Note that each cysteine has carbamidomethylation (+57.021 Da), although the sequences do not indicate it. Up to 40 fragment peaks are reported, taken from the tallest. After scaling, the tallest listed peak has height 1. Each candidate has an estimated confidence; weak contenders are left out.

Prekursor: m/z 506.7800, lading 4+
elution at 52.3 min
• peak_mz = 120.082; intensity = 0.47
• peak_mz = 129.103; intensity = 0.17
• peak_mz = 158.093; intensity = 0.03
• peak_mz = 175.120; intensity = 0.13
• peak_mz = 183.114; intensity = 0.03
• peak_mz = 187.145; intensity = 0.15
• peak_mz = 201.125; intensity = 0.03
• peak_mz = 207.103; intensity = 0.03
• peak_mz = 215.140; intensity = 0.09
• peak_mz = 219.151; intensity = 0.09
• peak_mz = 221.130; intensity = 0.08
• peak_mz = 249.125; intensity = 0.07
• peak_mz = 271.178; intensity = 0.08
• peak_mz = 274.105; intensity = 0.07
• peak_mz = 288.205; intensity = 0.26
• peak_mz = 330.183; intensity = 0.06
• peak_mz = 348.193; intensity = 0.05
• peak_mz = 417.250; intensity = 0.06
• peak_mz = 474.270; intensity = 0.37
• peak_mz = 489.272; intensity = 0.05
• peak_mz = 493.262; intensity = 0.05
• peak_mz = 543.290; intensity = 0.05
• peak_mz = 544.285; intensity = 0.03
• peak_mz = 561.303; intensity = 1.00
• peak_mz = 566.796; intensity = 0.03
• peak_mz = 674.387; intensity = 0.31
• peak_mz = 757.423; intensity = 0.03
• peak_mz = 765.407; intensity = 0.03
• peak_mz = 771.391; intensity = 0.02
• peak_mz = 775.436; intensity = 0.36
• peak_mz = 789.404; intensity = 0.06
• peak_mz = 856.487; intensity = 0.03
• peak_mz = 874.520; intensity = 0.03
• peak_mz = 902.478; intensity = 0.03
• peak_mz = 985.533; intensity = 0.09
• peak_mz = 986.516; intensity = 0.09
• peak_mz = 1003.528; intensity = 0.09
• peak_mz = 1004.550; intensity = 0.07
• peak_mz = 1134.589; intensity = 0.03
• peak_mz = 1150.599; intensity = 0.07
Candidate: IKNMNSTLTFVTLSGELR - firm
Formula: C88H150N24O28S; Calculated mass: 2023.0772 Da; Mass error: +6.7 ppm; Bond coverage: 11 of 17; Taxon: Homo sapiens; Observed mass: 2023.091 Da
Annotation:
120.082  F immonium
158.093  y1-NH3
175.120  y1
183.114  internal VT-H2O
187.145  internal TL-CO
201.125  internal VT
215.140  internal TL
221.130  internal TF-CO
249.125  internal TF
271.178  y2-NH3
274.105  internal SGE
288.205  y2
330.183  internal TFV-H2O
348.193  internal TFV
417.250  y3
474.270  y4
493.262  b9-H2O 2+
543.290  y5-H2O
561.303  y5
566.796  b10-H2O 2+
674.387  y6
757.423  y7-H2O
771.391  b7-H2O
775.436  y7
789.404  b7
856.487  y8-H2O
902.478  b8
1003.528  b9
1004.550  y9-NH3
1150.599  b10

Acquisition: The material is from Homo sapiens. The digesting enzyme was trypsin. Fragmentation: HCD.